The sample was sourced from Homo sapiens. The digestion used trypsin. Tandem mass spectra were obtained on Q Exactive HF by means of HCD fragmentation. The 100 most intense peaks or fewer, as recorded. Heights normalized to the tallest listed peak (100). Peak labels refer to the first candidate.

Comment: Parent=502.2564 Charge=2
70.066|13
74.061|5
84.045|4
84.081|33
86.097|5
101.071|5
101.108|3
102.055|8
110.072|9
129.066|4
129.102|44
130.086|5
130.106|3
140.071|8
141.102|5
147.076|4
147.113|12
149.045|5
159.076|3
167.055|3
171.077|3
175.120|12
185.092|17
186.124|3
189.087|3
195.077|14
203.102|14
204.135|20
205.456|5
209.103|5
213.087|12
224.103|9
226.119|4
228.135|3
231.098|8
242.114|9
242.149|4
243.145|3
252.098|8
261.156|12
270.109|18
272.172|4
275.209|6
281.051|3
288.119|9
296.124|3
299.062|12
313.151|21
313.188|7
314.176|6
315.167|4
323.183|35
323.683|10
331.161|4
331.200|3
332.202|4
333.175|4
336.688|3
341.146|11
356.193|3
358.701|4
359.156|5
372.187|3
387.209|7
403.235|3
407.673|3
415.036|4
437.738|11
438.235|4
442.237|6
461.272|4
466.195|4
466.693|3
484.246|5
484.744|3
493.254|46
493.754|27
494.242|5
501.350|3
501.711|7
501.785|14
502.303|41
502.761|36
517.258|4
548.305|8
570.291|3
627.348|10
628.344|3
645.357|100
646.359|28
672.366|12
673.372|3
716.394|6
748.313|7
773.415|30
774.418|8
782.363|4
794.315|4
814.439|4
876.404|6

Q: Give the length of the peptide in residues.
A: Length: 10 residues.

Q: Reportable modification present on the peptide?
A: None.

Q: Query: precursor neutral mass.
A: With 1.00728 as the proton mass, (m/z − 1.00728) × 2 = 1002.498 Da.

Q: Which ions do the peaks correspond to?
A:
147.113 y1 +K
204.135 y2 +G
333.175 y3 +E
461.272 y4 +K
548.305 y5 +S
645.357 y6 +P
323.183 y6^2
716.394 y7 +A
358.701 y7^2
773.415 y8 +G
387.209 y8^2
437.738 y9^2 +T
231.098 b2 +ET
288.119 b3 +G
359.156 b4 +A
129.102 y1-18
130.086 y1-17
186.124 y2-18
315.167 y3-18
627.348 y6-18
314.176 y6-18^2
213.087 b2-18
270.109 b3-18
341.146 b4-18
782.363 b8-18
102.055 a1
203.102 a2
331.161 a4
493.254 precursor-18^2
101.071 internal-GA-28
129.066 internal-GA
159.076 internal-TG
185.092 internal-PS
226.119 internal-GAP
313.151 internal-GAPS
313.188 internal-PSK
70.066 immonium P
74.061 immonium T
84.045 immonium E-18
84.081 immonium K-17
101.108 immonium K
130.106 y1-18 isotope
323.683 y6^2 isotope
493.754 precursor-18^2 isotope
646.359 y6 isotope
774.418 y8 isotope

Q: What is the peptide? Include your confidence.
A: ETGAPSKEGK
Chance of being right: 99%